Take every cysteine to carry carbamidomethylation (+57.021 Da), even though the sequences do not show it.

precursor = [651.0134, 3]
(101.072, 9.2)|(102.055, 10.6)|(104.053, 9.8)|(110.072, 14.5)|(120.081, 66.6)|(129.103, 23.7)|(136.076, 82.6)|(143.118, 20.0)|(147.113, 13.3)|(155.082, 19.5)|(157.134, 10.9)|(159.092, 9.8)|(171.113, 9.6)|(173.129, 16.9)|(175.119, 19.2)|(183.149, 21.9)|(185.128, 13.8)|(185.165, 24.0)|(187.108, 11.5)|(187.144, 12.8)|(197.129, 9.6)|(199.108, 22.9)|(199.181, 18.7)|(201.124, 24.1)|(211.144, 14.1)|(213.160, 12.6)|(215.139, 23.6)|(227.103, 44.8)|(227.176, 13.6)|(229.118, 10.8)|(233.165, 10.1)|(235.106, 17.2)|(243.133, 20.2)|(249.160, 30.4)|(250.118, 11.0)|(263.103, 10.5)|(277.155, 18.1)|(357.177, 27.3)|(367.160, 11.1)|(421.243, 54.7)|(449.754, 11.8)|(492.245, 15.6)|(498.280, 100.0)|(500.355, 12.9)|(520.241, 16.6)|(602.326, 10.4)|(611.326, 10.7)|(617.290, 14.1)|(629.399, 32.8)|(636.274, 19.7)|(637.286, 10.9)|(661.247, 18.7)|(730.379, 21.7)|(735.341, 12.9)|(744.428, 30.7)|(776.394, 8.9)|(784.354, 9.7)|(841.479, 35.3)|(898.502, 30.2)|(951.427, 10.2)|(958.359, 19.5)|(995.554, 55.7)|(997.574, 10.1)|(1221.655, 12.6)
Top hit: LENYPIPEPGPN[Deamidated]EVLLR
Chance of being right: 99%
Mods: deamidation on N12; Elemental formula: C89H139N21O28; Calculated mass: 1950.0098 Da; Matched intensity: 65%; Protein's organism: Homo sapiens; Neutral mass: 1950.018 Da; Order taken from the database: L1-E2, P7-E8, V14-L16
What each peak is: {"102.055": "immonium E", "136.076": "immonium Y", "155.082": "PG internal", "175.119": "y1", "183.149": "PI-28 internal", "185.165": "VL-28 internal", "199.108": "PE-28 internal", "199.181": "LL-28 internal", "201.124": "EV-28 internal", "211.144": "PI internal", "213.160": "VL internal", "215.139": "a2", "227.103": "PE internal", "227.176": "LL internal", "229.118": "EV internal", "243.133": "b2", "357.177": "b3", "367.160": "PGPN[Deamidated] internal", "421.243": "y7^2+", "449.754": "y8^2+", "492.245": "a4", "498.280": "y9^2+", "500.355": "y4", "520.241": "b4", "602.326": "y11-18^2+", "611.326": "y11^2+", "617.290": "b5", "629.399": "y5", "730.379": "b6", "744.428": "y6", "841.479": "y7", "898.502": "y8", "995.554": "y9", "1221.655": "y11"}

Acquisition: The specimen is from Homo sapiens. Proteome characterization of organ-confined prostate tumors and adjacent non-malignant prostate tissue from formalin-fixed paraffin-embedded radical prostatectomy specimens. This part holds six samples, each fractionated into six strong anion exchange fractions and quantified against a super-SILAC spike-in standard. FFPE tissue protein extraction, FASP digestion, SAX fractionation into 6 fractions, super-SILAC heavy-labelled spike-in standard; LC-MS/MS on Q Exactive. Sample details: material: prostate tissue, FFPE radical prostatectomy; extract: whole cell protein extract, FASP digest; method: super-SILAC spike-in, SAX fractionation, Q Exactive. Proteolysis was carried out with trypsin. Fragmentation by HCD.